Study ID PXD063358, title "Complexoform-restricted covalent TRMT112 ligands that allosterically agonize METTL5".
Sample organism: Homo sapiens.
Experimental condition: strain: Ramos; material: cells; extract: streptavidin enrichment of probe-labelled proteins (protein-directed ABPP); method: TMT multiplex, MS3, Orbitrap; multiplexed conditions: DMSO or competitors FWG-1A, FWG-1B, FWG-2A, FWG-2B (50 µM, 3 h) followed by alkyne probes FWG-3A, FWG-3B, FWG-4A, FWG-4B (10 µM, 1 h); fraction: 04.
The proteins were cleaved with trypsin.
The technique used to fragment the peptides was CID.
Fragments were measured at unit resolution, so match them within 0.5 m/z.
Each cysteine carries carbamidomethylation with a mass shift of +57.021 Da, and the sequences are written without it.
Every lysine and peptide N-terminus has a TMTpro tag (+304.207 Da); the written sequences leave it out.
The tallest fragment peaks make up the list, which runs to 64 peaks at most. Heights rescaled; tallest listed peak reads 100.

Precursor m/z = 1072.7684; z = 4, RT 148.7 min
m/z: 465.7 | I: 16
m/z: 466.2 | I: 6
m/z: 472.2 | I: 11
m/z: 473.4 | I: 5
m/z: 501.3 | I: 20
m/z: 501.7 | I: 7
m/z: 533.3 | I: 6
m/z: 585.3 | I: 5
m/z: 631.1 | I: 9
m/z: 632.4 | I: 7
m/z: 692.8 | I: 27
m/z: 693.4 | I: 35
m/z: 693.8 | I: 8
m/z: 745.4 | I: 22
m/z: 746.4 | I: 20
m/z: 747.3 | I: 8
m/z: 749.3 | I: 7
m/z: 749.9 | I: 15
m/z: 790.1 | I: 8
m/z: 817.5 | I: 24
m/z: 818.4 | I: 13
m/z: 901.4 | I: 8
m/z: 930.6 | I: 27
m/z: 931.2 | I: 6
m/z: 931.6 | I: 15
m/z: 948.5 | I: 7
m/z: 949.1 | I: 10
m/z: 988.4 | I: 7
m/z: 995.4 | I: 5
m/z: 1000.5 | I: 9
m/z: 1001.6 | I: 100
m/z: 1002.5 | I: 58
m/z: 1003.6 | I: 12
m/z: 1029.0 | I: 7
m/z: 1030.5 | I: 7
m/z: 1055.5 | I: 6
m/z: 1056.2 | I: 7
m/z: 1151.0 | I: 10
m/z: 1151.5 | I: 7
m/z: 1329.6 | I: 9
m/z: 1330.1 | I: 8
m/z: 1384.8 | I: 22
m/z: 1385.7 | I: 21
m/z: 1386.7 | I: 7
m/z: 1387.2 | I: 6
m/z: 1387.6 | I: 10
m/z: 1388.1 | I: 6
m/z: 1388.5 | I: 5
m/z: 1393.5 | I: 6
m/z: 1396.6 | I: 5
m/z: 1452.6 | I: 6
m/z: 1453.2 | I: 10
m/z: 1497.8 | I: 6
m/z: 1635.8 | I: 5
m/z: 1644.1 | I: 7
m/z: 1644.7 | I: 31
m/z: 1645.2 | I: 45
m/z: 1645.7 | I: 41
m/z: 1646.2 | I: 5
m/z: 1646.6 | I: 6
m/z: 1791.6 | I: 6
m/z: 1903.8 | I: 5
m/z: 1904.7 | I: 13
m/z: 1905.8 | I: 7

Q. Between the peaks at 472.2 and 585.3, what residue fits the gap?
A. The residue matching the gap of 113.1 is leucine or isoleucine (L/I), residue mass 113.1.

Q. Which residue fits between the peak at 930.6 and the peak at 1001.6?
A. The step is 71.0; alanine (A) has residue mass 71.0 and matches it.

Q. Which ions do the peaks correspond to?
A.
y_4 472.2
y_5 +L 585.3
y_6 +C 745.4
y_8 +GV 901.4
y_9 +E 1030.5
y_12 +PEQ 1384.8
y_12^2 692.8
y_13 +L 1497.8
y_13^2 749.3
y_17^2 948.5
y_18^2 +C 1029.0
y_20^2 +DE 1151.0
y_23^2 +PFL 1329.6
y_29^2 1644.7
b_2 +EV 533.3
b_6 817.5
b_7 +L 930.6
b_7^2 465.7
b_8 +A 1001.6
b_8^2 501.3
b_25^2 1453.2
b_6 13C 818.4
b_8 13C 1002.5
y_12 13C 1385.7

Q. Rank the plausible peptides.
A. {"EVVGGALAPSDSEDPFLDECPSDVLPEQEGVCLPLSR": "high"}

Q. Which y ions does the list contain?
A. y4, y5, y6, y8, y9, y12, y13, y17, y18, y20, y23 and y29.

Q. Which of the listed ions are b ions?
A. b2, b6, b7, b8 and b25.

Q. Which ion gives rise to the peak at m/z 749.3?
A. The peak at m/z 749.3 belongs to y_13^2, i.e. the last 13 residues (LPEQEGVCLPLSR), charge 2+.

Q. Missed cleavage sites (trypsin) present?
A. None.